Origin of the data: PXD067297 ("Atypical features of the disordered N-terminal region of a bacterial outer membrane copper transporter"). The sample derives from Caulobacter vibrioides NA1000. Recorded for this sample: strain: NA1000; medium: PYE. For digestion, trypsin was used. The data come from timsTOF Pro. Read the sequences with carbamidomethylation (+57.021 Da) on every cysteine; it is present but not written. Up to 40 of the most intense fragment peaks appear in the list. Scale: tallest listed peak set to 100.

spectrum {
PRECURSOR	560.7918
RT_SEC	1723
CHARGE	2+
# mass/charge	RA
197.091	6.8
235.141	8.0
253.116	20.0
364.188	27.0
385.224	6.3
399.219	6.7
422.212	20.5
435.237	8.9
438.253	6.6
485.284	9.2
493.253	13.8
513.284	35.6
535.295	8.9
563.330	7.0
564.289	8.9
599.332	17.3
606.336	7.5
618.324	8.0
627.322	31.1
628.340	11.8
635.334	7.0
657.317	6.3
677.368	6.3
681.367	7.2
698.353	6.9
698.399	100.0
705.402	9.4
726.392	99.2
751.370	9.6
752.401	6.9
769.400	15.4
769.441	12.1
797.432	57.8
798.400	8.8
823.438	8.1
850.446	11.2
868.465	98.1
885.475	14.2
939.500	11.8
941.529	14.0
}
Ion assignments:
- y2, 253.116
- b4, 513.284
- b5, 627.322
- b6, 726.392
- b7, 797.432
- b7++, 399.219
- b8, 868.465
- b9, 939.500
- b8-H2O, 850.446
- a2, 235.141
- a4, 485.284
- a5, 599.332
- a6, 698.399
- int HNVA, 422.212
Best candidate: YVIHNVAAAY (very high)
Mods: none
Formula: C53H77N13O14
Precursor error: -2.0 ppm
Explained intensity: 67%
Backbone bonds with an ion: 6 of 9
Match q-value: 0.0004
Source protein: Glutamine synthetase (glnA, A0A0H3C9D7)
Organism: Caulobacter vibrioides
Neutral mass: 1119.569 Da